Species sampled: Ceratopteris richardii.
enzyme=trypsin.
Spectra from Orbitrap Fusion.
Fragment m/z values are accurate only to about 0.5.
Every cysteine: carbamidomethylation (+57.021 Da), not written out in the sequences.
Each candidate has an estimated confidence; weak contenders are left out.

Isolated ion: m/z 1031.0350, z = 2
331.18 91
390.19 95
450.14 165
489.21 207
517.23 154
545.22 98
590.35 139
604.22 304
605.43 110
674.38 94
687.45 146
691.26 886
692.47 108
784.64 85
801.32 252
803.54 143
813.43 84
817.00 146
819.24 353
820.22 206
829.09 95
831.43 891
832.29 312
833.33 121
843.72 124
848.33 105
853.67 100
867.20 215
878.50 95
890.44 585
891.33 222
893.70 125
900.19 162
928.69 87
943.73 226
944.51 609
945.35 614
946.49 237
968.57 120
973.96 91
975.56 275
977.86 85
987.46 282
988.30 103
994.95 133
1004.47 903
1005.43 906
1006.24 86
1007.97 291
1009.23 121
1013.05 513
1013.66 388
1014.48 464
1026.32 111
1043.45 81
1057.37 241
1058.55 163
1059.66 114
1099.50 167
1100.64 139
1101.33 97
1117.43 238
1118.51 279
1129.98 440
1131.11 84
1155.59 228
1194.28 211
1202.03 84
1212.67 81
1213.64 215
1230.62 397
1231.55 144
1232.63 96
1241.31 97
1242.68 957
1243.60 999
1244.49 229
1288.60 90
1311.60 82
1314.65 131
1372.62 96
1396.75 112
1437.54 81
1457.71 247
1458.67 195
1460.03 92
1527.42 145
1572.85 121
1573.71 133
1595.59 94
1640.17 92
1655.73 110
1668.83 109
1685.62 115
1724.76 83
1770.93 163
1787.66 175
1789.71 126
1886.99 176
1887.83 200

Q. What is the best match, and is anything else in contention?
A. [+42.0106]-AFEVTQILLNAQSSDGAVR
Estimated confidence: almost certain

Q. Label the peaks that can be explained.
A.
517.23: y5
604.22: y6
691.26: y7
819.24: y8
890.44: y9
1004.47: y10
1117.43: y11
1230.62: y12
1572.85: y15
390.19: b3
489.21: b4
590.35: b5
831.43: b7
944.51: b8
1242.68: b11
1457.71: b13
1886.99: b18
801.32: y8-H2O
987.46: y10-NH3
1099.50: y11-H2O
813.43: b7-H2O
820.22: y8 isotope
832.29: b7 isotope
891.33: y9 isotope
988.30: y10-NH3 isotope
1100.64: y11-H2O isotope
1231.55: y12 isotope
1458.67: b13 isotope
1573.71: y15 isotope
1887.83: b18 isotope

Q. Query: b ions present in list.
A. b3, b4, b5, b7, b8, b11, b13 and b18.

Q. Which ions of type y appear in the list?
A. y5, y6, y7, y8, y9, y10, y11, y12 and y15.

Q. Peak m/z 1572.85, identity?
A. At m/z 1572.85 the ion is y15, which denotes the last 15 residues (TQILLNAQSSDGAVR), charge 1+.